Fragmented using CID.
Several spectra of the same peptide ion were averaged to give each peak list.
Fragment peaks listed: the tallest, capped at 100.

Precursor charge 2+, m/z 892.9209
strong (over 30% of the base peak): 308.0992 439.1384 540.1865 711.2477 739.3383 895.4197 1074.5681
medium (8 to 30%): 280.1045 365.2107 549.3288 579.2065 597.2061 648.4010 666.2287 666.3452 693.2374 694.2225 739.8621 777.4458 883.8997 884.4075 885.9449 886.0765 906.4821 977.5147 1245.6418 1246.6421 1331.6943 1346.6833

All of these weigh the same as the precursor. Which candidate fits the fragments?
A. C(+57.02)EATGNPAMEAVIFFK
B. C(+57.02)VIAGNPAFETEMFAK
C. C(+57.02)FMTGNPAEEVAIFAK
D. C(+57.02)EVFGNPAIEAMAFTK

C(+57.02)FMTGNPAEEVAIFAK, choice C.

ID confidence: 99%
Peaks accounted for: {"a2+": 280.1045, "b2+": 308.0992, "y3+": 365.2107, "b3+": 439.1384, "b4+": 540.1865, "y5+": 549.3288, "b5-H2O+": 579.2065, "b5+": 597.2061, "y6+": 648.4010, "b6-H2O+": 693.2374, "b6-NH3+": 694.2225, "b6+": 711.2477, "y7+": 777.4458, "prec-H2O++": 883.8997, "prec-NH3++": 884.4075, "y8+": 906.4821, "y9+": 977.5147, "y10+": 1074.5681, "y12+": 1245.6418, "y12+ 13C": 1246.6421, "y13+": 1346.6833}